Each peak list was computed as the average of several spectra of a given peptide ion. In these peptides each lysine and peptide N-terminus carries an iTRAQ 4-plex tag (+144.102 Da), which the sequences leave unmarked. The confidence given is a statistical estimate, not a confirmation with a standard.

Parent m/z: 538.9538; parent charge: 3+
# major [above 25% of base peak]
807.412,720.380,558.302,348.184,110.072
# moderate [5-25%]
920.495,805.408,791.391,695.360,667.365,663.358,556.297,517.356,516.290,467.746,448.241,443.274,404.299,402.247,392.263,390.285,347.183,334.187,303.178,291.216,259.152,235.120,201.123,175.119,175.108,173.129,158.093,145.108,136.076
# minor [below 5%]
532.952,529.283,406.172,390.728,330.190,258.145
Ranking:
1. NALDHLSGFNVAGR, confident
Modified residues: only the fixed ones; Theoretical neutral mass: 1613.8396 Da; Explained intensity: 78%; Cleavages seen: 12 of 13
Fragment assignments: 110.072 immonium H | 145.108 whole tag | 158.093 y_1-NH3 | 173.129 int(LS-CO) | 175.119 y_1 | 201.123 int(LS) | 258.145 int(LSG) | 259.152 b_1 | 303.178 y_3 | 330.190 b_2 | 348.184 b_5(2+) | 402.247 y_4 | 406.172 int(SGFN) | 443.274 b_3 | 448.241 b_7(2+) | 467.746 b_8-H2O(2+) | 516.290 y_5 | 529.283 y_10(2+) | 532.952 p-H2O(3+) | 558.302 b_4 | 663.358 y_6 | 667.365 a_5 | 695.360 b_5 | 720.380 y_7 | 807.412 y_8 | 920.495 y_9

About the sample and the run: Organism: Plasmodium falciparum. Fragment ions were generated by HCD.